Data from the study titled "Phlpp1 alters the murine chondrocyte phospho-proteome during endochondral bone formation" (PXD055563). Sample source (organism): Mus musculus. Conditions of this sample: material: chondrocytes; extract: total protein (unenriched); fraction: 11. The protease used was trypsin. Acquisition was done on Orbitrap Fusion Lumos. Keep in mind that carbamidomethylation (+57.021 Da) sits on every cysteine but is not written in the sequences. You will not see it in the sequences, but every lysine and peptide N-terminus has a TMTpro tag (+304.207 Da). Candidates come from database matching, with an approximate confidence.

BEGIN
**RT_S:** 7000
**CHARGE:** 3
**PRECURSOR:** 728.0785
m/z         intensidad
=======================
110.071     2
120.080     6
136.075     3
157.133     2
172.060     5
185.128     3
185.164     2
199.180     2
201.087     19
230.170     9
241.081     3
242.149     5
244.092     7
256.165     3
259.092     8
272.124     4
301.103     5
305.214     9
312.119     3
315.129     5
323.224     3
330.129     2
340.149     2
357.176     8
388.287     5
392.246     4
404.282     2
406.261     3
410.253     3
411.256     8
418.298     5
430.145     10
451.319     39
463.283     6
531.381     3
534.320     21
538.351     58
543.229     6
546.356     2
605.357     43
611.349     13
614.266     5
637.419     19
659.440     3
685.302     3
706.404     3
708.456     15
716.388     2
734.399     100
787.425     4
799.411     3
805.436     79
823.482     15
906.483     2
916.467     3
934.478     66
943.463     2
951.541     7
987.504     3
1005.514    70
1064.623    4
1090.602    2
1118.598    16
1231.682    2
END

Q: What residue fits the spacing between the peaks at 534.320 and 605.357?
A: A residue mass of 71.037, that of alanine (A), matches the observed gap of 71.037.

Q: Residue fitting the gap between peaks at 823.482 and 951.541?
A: Peak-to-peak difference 128.059; matches glutamine (Q), residue mass 128.059.

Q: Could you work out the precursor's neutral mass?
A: Evaluating 3 × (m/z − 1.00728) gives 2181.214 Da.

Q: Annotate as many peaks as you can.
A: 734.40 b5+, 805.44 b6+, 1005.51 b8+, 934.48 b7+, 538.35 y2+, 605.36 b4+, 451.32 y1+, 534.32 b3+, 201.09 AE internal, 637.42 y3+, 1118.60 b9+, 823.48 y5+, 708.46 y4+, 305.21 cleaved tag, 357.18 LQD internal, 244.09 QD internal, 951.54 y6+, 463.28 b2+, 315.13 QDA internal, 242.15 LQ internal, 1064.62 y7+, 272.12 AAE internal, 392.25 b1+, 787.43 b6-H2O+, 916.47 b7-H2O+, 185.13 AI internal, 706.40 a5+, 987.50 b8-H2O+, 312.12 EAE-H2O internal, 716.39 b5-H2O+, 1231.68 b10+, 330.13 EAE internal, 906.48 a7+, 157.13 AI-CO internal, 1090.60 a9+

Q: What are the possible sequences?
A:
1. SAAAEAEAILQDAVSK - 0.99

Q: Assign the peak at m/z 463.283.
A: The peak at m/z 463.283 comes from b2+, that is, the first 2 residues (SA), charge 1+.

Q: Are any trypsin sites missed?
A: It has none.

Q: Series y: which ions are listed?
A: y1, y2, y3, y4, y5, y6 and y7.